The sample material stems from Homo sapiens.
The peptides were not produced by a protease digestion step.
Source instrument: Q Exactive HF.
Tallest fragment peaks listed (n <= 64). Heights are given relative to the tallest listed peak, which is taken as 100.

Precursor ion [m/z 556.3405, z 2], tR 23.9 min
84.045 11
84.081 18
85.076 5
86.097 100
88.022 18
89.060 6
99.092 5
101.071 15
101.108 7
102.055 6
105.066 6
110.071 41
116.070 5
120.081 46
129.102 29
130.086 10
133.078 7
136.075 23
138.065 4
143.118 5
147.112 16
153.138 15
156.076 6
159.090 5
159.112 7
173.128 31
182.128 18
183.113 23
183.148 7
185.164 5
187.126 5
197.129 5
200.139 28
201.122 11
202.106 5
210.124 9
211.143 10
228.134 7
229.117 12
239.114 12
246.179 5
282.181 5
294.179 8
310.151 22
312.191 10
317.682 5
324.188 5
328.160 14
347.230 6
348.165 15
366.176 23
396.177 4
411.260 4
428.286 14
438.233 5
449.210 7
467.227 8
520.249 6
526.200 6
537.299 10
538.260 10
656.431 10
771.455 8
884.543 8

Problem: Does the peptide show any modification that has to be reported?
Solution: No modification to report.

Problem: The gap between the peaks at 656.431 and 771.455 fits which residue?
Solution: The gap comes to 115.024. The residue that fits is aspartate (D), residue mass 115.027.

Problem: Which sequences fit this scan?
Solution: QVLDVPLTVK (0.99)

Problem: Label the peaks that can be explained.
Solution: 84.05 = immonium Q-NH3, 84.08 = immonium K-NH3, 86.10 = immonium L/I, 101.07 = a1, 101.11 = immonium K, 129.10 = y1-H2O, 130.09 = y1-NH3, 147.11 = y1, 200.14 = a2, 210.12 = b2-H2O, 228.13 = b2, 246.18 = y2, 294.18 = internal PLT-H2O, 312.19 = internal PLT, 324.19 = b3-NH3, 347.23 = y3, 411.26 = internal VPLT, 438.23 = b4-H2O, 537.30 = b5-H2O, 656.43 = y6, 771.46 = y7, 884.54 = y8

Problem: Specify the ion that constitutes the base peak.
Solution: m/z 86.097, ion immonium L/I, the immonium ion of leucine or isoleucine.